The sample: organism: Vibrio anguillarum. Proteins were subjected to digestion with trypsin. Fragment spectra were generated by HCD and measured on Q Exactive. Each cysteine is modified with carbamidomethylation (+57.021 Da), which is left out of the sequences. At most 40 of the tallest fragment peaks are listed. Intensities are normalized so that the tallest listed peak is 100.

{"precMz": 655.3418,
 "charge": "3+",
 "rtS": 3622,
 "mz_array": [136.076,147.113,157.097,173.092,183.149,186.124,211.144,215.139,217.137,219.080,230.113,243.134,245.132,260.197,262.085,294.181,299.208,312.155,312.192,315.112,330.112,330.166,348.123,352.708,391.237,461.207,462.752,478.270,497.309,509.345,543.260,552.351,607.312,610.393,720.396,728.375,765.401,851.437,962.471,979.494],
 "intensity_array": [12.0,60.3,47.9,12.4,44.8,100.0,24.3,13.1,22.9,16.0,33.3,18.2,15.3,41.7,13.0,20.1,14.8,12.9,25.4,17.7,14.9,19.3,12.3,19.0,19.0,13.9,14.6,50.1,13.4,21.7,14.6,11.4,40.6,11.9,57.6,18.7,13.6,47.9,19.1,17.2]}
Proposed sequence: [+43.0058]-IGKPITCATQMLESMIK
P(correct): 0.35
Lower-ranked matches: something unlisted (0.65)
Observed mass: 1963.004 Da
Interpreted peaks: 147.113 is y1; 157.097 is b1; 173.092 is int AT; 183.149 is int PI-CO; 186.124 is a2; 211.144 is int PI; 215.139 is int IT; 217.137 is int ML-CO; 219.080 is int SM; 230.113 is int TQ; 243.134 is int LE; 245.132 is int ML; 260.197 is y2; 262.085 is int TC; 294.181 is int PIT-H2O; 312.155 is int LES-H2O; 312.192 is int PIT; 330.112 is int ESM-H2O; 330.166 is int LES; 348.123 is int ESM; 391.237 is y3; 461.207 is int MLES; 478.270 is y4; 543.260 is int PITCA; 552.351 is b5; 607.312 is y5; 720.396 is y6; 851.437 is y7; 962.471 is y8-NH3; 979.494 is y8